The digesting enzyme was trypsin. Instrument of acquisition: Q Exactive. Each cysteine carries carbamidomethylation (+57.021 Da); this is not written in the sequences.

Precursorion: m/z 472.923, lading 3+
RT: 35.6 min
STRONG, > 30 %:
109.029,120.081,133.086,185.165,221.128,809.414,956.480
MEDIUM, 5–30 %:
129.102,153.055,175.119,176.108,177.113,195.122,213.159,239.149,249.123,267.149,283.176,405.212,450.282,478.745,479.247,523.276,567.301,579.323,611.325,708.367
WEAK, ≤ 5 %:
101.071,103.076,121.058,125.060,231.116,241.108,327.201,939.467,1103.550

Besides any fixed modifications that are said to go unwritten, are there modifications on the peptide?
No modifications to list.

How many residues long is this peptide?
The peptide is 11 residues long.

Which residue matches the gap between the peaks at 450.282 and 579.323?
The gap is 129.041, which matches glutamate (E), residue mass 129.043.

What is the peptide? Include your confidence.
- LVTFFTEEFKR | high

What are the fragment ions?
120.081: imm. F; 175.119: y1; 185.165: a2; 213.159: b2; 221.128: TF-CO internal; 249.123: TF internal; 405.212: y6++; 450.282: y3; 478.745: y7++; 579.323: y4; 708.367: y5; 809.414: y6; 956.480: y7; 1103.550: y8

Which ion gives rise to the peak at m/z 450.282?
For m/z 450.282, the assignment is y3: the last 3 residues (FKR), charge 1+.

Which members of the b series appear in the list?
b2.